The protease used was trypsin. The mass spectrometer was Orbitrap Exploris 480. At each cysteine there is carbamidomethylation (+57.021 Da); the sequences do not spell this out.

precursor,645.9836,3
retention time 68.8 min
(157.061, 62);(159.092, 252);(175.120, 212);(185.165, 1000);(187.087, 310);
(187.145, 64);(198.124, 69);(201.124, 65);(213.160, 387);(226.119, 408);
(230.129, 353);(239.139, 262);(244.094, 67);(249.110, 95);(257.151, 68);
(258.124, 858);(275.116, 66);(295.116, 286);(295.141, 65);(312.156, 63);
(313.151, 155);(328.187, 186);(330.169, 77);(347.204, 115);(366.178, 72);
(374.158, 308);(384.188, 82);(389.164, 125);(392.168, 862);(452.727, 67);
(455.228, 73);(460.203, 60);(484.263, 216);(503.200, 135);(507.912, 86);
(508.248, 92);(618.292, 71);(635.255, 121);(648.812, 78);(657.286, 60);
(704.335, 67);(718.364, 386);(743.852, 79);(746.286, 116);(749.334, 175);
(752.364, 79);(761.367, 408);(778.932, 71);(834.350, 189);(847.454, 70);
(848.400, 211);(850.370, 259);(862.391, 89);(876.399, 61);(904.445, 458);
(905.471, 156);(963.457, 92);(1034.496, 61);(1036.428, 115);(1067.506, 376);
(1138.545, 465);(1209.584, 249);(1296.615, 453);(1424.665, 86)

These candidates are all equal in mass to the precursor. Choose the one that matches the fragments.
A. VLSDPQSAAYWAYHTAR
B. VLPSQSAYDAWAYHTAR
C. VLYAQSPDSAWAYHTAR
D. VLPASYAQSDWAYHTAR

Best fit: A

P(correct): 0.99
Explained peaks: 175.120 y1; 347.204 y3; 484.263 y4; 718.364 y6; 904.445 y7; 452.727 y7++; 1067.506 y8; 1138.545 y9; 1209.584 y10; 1296.615 y11; 648.812 y11++; 1424.665 y12; 761.367 y13++; 862.391 y15++; 213.160 b2; 752.364 y13-H2O++; 185.165 a2; 198.124 PQ-CO internal; 201.124 LS internal; 226.119 PQ internal; 230.129 WA-CO internal; 258.124 WA internal; 295.141 PQS-H2O internal; 313.151 PQS internal; 384.188 PQSA internal; 455.228 PQSAA internal; 618.292 PQSAAY internal; 159.092 imm W